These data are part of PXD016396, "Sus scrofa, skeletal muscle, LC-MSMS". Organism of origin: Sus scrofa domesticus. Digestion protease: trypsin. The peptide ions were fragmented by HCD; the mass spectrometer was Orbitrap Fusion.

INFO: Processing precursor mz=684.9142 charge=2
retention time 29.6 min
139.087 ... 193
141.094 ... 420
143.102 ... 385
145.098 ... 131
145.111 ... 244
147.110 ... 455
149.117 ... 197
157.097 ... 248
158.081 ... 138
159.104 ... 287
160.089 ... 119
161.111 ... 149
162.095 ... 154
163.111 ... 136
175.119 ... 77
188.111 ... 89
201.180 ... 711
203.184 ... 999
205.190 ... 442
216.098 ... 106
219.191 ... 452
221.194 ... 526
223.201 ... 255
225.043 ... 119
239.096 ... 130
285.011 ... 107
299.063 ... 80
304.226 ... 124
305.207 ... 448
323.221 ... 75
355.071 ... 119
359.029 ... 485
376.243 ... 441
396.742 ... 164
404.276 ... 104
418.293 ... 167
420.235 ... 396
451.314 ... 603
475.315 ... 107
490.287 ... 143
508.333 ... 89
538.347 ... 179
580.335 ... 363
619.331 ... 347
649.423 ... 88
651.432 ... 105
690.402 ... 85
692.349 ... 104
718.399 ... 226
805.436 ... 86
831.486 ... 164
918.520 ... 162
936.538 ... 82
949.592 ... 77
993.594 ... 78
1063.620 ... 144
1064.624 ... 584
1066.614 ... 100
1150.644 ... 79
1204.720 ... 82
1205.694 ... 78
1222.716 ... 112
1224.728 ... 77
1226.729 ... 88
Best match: [iTRAQ8plex]-ANEVISK[iTRAQ8plex]
Confidence: fair
Precursor neutral mass: 1367.814 Da
Assigned peaks:
451.314: y1
538.347: y2
651.432: y3
993.594: y6
376.243: b1
490.287: b2
619.331: b3
718.399: b4
831.486: b5
918.520: b6
690.402: a4